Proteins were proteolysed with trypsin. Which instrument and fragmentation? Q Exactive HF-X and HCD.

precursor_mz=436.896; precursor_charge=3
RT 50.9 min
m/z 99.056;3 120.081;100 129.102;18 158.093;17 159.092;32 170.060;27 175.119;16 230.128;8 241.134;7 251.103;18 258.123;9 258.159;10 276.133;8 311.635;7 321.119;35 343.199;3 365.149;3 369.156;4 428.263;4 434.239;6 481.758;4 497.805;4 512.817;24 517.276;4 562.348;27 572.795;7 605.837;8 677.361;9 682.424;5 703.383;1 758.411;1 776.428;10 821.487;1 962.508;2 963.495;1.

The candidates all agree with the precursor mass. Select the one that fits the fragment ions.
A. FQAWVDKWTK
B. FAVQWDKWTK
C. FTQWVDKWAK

Option A. Matched b and y ions stand at 7 for A, 2 for B and 0 for C.

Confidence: secure
Peak annotations:
120.081  Imm-F
129.102  y1-18
159.092  Imm-W
258.123  b2-18
276.133  b2
343.199  internal VDK
434.239  y3
481.758  y7^2+
517.276  y8^2+
572.795  y9-17^2+
677.361  y5
758.411  y6-18
776.428  y6
962.508  y7